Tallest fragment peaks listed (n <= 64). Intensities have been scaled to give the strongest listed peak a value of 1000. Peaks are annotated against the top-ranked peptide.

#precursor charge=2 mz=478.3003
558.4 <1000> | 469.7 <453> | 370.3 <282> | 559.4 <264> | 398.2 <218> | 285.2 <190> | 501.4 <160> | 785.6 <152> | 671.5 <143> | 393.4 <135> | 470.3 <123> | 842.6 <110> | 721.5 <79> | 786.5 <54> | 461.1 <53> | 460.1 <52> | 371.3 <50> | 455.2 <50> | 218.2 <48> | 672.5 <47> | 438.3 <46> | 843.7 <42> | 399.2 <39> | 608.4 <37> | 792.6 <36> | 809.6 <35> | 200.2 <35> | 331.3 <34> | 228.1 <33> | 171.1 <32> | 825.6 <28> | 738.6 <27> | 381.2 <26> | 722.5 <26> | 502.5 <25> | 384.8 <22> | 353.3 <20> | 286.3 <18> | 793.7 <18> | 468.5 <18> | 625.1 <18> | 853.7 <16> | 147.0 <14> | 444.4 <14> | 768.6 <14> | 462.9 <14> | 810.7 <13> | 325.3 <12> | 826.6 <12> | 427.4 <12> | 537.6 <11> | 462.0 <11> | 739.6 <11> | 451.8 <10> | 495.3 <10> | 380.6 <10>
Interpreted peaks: 218.2 = y2, 331.3 = y3, 444.4 = y4, 501.4 = y5, 558.4 = y6, 671.5 = y7, 785.6 = y8, 393.4 = y8^2+, 842.6 = y9, 171.1 = b2, 285.2 = b3, 398.2 = b4, 455.2 = b5, 738.6 = b8, 809.6 = b9, 200.2 = y2-18, 825.6 = y9-17, 381.2 = b4-17, 438.3 = b5-17, 608.4 = b7-17, 721.5 = b8-17, 792.6 = b9-17, 370.3 = a4, 469.7 = prec-18^2+, 399.2 = b4 iso1, 502.5 = y5 iso1, 559.4 = y6 iso1, 672.5 = y7 iso1, 722.5 = b8-17 iso1, 739.6 = b8 iso1, 786.5 = y8 iso1, 793.7 = b9-17 iso1, 810.7 = b9 iso1, 826.6 = y9-17 iso1, 843.7 = y9 iso1
Peptide: LGNLGGLIAK (high)
Modifications: none | Molecular formula: C43H78N12O12 | Calculated monoisotopic mass: 954.5862 Da | Intensity explained: 88% | Bond coverage: 9 of 9 | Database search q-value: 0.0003

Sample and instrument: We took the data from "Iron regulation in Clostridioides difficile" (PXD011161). Derived from Clostridioides difficile 050-P50-2011. Experimental condition: material: cells (cytoplasmic proteome); genotype: wild type; treatment: low iron; dose: 0.2 µM iron; time: exponential growth phase; medium: Clostridium difficile minimal medium (CDMM). Peptides were generated by digestion with trypsin. Instrument used: LTQ Orbitrap Elite. Fragmentation used: CID. Fragment tolerance: 0.5 m/z.